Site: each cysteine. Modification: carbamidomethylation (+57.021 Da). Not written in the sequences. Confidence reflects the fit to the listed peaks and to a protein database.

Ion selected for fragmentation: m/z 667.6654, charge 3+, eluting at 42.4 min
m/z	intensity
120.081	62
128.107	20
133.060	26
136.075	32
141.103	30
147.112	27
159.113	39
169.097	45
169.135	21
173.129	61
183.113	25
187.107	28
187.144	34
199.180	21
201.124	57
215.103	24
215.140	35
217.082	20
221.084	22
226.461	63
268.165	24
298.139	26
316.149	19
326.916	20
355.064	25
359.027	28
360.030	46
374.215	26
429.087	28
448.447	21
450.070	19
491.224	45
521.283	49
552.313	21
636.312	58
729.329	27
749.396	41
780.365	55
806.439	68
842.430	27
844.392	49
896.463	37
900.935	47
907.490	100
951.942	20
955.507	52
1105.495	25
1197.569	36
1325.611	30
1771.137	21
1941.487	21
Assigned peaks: 374.22 y3 +AQR, 521.28 y4 +F, 636.31 y5 +D, 749.40 y6 +L, 896.46 y7 +F, 1325.61 y11, 780.37 y13^2 +PH, 844.39 y15^2 +GA, 900.94 y16^2 +I, 201.12 b2 +VT, 183.11 b2-H2O, 173.13 a2, 120.08 imm F
Hits:
#1 VTIGAPHENDAFLDFAQR	0.99
Modified residues: none
Chemical formula: C89H133N25O28
Theoretical neutral mass: 1999.9752 Da
Precursor error: -0.4 ppm
Explained intensity: 33%
Precursor neutral mass: 1999.974 Da

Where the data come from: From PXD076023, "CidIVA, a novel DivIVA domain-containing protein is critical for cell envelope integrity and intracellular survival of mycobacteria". FLAG immunoprecipitation from cell lysates; reduction with TCEP, alkylation with iodoacetamide, trypsin digestion 16 h at 37 °C, C18 cleanup; LC-MS/MS on Orbitrap, Proteome Discoverer results. Recorded for this sample: organism: Mycobacterium smegmatis; material: cell lysate immunoprecipitate; treatment: anti-FLAG pull-down; time: 12 h growth. Proteolysis: trypsin. Tandem mass spectra were obtained on orbitrap by means of HCD fragmentation.